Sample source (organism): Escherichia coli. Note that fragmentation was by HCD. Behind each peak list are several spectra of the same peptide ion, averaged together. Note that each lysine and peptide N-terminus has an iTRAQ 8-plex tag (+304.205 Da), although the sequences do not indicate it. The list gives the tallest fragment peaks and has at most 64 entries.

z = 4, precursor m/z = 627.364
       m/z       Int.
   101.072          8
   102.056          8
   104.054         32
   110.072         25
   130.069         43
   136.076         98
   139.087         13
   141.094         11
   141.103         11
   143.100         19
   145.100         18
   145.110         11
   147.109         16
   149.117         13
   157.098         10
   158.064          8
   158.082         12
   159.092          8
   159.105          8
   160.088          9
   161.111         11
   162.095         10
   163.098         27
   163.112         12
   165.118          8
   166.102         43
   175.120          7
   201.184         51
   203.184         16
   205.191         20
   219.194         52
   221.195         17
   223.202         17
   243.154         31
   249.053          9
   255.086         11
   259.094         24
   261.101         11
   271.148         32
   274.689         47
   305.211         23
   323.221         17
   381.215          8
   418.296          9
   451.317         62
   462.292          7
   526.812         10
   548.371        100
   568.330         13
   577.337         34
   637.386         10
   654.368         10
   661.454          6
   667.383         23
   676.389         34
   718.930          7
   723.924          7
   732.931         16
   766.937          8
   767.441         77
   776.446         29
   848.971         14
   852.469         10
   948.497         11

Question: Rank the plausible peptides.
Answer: KGEETPTLSYMLPK, confident

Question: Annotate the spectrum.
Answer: 102.056 -> imm. E; 104.054 -> imm. M; 136.076 -> imm. Y; 259.094 -> int EE; 274.689 -> y2(2+); 305.211 -> whole tag; 451.317 -> y1; 462.292 -> b3(2+); 526.812 -> b4(2+); 548.371 -> y2; 568.330 -> b5-H2O(2+); 577.337 -> b5(2+); 661.454 -> y3; 667.383 -> b7-H2O(2+); 676.389 -> b7(2+); 723.924 -> b8-H2O(2+); 732.931 -> b8(2+); 767.441 -> b9-H2O(2+); 776.446 -> b9(2+); 848.971 -> b10-H2O(2+)

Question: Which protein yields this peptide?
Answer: Ribonuclease E (rne, P21513), residues 491 to 504.